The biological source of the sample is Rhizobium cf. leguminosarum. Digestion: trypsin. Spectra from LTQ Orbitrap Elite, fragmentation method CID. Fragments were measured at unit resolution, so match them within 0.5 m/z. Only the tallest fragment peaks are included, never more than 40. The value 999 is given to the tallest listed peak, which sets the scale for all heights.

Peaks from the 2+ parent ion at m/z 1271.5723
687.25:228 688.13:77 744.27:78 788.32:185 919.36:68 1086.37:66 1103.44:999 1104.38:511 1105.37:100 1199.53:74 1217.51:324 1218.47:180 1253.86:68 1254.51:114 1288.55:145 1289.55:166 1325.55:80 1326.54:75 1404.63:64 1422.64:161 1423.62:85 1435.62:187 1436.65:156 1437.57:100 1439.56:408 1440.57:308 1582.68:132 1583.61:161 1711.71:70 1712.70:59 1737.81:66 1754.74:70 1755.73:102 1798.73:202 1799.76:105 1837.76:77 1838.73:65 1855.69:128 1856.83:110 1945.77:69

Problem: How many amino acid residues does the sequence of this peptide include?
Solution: 22 residues in total.

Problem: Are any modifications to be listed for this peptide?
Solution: Yes, cyclisation to pyroglutamate on the N-terminus.

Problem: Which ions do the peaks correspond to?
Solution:
  687.25 y6
  788.32 y7 +T
  919.36 y8 +M
  1103.44 y10 +PS
  1217.51 y11 +N
  1288.55 y12 +A
  1435.62 y13 +F
  1582.68 y14 +F
  1711.71 y15 +E
  1798.73 y16 +S
  1945.77 y17 +F
  744.27 b6
  1254.51 b10
  1325.55 b11 +A
  1439.56 b12 +N
  1754.74 b15 +PSM
  1855.69 b16 +T
  1086.37 y10-NH3
  1199.53 y11-H2O
  1422.64 b12-NH3
  1737.81 b15-NH3
  1837.76 b16-H2O
  688.13 y6 iso1
  1104.38 y10 iso1
  1218.47 y11 iso1
  1326.54 b11 iso1
  1423.62 b12-NH3 iso1
  1436.65 y13 iso1
  1440.57 b12 iso1
  1583.61 y14 iso1
  1712.70 y15 iso1
  1799.76 y16 iso1
  1856.83 b16 iso1

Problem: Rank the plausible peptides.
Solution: (-17.03)-QKEDLFSEFFANPSMTPEDAQK (secure)